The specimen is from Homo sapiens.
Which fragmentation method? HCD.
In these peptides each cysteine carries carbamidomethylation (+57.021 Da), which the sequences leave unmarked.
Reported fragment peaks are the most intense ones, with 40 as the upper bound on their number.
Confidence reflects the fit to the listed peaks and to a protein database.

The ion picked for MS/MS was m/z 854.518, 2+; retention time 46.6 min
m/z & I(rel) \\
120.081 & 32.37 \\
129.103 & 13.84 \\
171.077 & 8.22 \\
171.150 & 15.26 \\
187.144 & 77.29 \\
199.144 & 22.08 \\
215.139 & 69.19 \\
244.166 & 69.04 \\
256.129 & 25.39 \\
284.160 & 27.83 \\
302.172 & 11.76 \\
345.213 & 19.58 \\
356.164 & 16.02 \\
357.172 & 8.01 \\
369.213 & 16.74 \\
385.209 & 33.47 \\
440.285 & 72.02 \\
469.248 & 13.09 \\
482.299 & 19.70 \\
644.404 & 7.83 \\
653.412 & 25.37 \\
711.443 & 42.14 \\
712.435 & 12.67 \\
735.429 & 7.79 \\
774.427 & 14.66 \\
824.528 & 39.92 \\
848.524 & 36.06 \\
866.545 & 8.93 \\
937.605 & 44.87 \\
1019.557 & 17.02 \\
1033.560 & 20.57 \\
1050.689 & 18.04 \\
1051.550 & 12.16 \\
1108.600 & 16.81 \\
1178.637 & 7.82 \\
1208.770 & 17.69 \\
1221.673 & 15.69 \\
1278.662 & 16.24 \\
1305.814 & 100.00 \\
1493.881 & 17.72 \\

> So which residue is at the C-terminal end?
Lysine, K.

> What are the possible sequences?
TLSTPGTIILGTIPVPK [high]

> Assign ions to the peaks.
244.17 (y2); 440.29 (y4); 711.44 (y7); 824.53 (y8); 937.61 (y9); 1050.69 (y10); 1208.77 (y12); 1305.81 (y13); 653.41 (y13(2+)); 1493.88 (y15); 215.14 (b2); 302.17 (b3); 129.10 (y1-18); 644.40 (y13-18(2+)); 284.16 (b3-18); 385.21 (b4-18); 187.14 (a2); 256.13 (int. TPG); 369.21 (int. PGTI); 482.30 (int. PGTII)

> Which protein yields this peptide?
Cancer-related nucleoside-triphosphatase (NTPCR, Q9BSD7), residues 132 to 148.

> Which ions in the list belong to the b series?
b2 and b3.